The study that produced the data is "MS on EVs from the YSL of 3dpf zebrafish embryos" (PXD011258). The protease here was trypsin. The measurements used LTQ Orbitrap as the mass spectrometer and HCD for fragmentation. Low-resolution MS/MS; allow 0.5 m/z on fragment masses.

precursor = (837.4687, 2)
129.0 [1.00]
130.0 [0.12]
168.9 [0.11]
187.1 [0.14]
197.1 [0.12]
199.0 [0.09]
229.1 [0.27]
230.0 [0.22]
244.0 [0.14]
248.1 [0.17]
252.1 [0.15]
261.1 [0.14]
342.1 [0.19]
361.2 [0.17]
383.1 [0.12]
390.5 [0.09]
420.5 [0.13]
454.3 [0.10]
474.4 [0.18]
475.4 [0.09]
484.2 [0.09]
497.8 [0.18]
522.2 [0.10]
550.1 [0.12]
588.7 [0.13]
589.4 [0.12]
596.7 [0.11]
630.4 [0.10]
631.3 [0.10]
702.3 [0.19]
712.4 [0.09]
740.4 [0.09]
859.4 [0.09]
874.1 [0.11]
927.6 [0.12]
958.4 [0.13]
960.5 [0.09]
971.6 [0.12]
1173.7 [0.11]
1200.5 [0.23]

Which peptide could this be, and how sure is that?
TKGVDEQTIIDILTK - 99%

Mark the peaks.
y(2) = 248.1 | y(3) = 361.2 | y(4) = 474.4 | y(6) = 702.3 | y(10) = 1173.7 | b(6) = 630.4 | b(8) = 859.4 | b(11) = 1200.5 | y(1)-18 = 129.0 | b(5)-17 = 484.2 | b(7)-18 = 740.4

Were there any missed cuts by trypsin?
The missed-cleavage count is 1, with no cut after K2.

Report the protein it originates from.
Annexin (anxa2a, Q804G9), residues 46 to 60.